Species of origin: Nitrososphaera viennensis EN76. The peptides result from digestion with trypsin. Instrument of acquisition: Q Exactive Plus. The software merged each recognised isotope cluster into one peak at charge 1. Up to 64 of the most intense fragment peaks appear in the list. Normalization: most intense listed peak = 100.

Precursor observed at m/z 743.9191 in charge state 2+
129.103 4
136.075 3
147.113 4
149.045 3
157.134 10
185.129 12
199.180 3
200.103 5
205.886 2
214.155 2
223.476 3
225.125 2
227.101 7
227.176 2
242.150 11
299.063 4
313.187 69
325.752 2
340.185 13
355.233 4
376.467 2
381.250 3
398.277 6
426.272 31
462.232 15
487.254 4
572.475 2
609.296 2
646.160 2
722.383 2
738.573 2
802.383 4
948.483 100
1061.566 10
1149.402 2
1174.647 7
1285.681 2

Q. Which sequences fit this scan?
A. LAQLIPELFWEK
Est. probability: 99%

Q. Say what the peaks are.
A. y1-H2O (129.103); y1 (147.113); a2 (157.134); b2 (185.129); int(LI-CO) (199.180); int(AQ) (200.103); int(QL-CO) (214.155); int(PE) (227.101); int(LI) (227.176); int(QL) (242.150); b3 (313.187); int(IPE) (340.185); int(QLI) (355.233); a4 (398.277); b4 (426.272); y3 (462.232); int(PELF) (487.254); y4 (609.296); y5 (722.383); y7 (948.483); y8 (1061.566); y9 (1174.647); y10-NH3 (1285.681)

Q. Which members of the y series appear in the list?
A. y1, y3, y4, y5, y7, y8 and y9.

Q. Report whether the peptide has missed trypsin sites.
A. The peptide contains none.

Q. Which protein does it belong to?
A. Putative AAA+ ATPase associated with various cellular activities (NVIE_006870, A0A060HNY1), residues 544 to 555.

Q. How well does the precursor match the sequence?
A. A theoretical m/z of 743.9189 puts the error at +0.3 ppm.